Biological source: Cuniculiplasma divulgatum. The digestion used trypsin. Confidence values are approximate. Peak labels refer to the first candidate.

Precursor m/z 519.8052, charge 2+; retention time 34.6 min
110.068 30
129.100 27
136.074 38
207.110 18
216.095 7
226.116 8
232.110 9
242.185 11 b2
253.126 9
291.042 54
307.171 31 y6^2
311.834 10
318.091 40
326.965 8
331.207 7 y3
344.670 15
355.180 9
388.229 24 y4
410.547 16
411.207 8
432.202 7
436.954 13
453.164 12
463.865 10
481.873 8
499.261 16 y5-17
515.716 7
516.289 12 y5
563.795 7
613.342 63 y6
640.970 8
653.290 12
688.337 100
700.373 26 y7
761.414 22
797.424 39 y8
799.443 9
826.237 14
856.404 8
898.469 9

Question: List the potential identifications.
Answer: IKPSPQGVGR
Match confidence: 0.99
Alternatives: none found